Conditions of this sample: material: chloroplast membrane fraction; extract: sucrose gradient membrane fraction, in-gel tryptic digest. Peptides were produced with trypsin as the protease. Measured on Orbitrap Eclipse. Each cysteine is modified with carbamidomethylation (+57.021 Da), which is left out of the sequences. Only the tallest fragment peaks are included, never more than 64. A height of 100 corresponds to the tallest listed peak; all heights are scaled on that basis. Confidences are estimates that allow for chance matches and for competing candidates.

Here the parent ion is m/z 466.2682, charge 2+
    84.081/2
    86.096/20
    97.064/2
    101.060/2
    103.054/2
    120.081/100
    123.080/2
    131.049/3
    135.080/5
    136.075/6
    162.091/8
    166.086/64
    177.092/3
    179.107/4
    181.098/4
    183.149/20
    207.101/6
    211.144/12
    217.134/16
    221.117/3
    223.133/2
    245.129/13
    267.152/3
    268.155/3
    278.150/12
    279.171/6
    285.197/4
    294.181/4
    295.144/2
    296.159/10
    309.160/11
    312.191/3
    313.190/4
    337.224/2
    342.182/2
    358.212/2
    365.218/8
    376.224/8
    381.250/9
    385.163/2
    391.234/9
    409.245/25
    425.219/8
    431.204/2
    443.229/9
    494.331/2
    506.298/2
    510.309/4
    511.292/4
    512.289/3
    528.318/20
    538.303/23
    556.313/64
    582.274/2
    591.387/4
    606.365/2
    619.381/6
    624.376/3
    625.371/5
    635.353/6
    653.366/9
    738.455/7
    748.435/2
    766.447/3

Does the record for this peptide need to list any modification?
No, none to report.

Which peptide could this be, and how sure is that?
#1 FPPTLPLF, 0.99

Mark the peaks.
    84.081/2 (?)
    86.096/20 (Imm-L/I)
    97.064/2 (?)
    101.060/2 (?)
    103.054/2 (?)
    120.081/100 (Imm-F)
    123.080/2 (?)
    131.049/3 (?)
    135.080/5 (?)
    136.075/6 (?)
    162.091/8 (?)
    166.086/64 (y1)
    177.092/3 (?)
    179.107/4 (?)
    181.098/4 (?)
    183.149/20 (int(LP-CO))
    207.101/6 (?)
    211.144/12 (int(LP))
    217.134/16 (a2)
    221.117/3 (?)
    223.133/2 (?)
    245.129/13 (b2)
    267.152/3 (?)
    268.155/3 (?)
    278.150/12 (int(PPT-H2O))
    279.171/6 (y2)
    285.197/4 (?)
    294.181/4 (int(PTL-H2O))
    295.144/2 (?)
    296.159/10 (int(PPT))
    309.160/11 (?)
    312.191/3 (int(PTL))
    313.190/4 (?)
    337.224/2 (?)
    342.182/2 (b3)
    358.212/2 (y3-H2O)
    365.218/8 (?)
    376.224/8 (y3)
    381.250/9 (?)
    385.163/2 (?)
    391.234/9 (?)
    409.245/25 (int(PPTL))
    425.219/8 (b4-H2O)
    431.204/2 (?)
    443.229/9 (b4)
    494.331/2 (?)
    506.298/2 (int(PPTLP))
    510.309/4 (?)
    511.292/4 (?)
    512.289/3 (?)
    528.318/20 (a5)
    538.303/23 (b5-H2O)
    556.313/64 (b5)
    582.274/2 (?)
    591.387/4 (?)
    606.365/2 (?)
    619.381/6 (int(PPTLPL))
    624.376/3 (?)
    625.371/5 (a6)
    635.353/6 (b6-H2O)
    653.366/9 (b6)
    738.455/7 (a7)
    748.435/2 (b7-H2O)
    766.447/3 (b7)

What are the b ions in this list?
b2, b3, b4, b5, b6 and b7.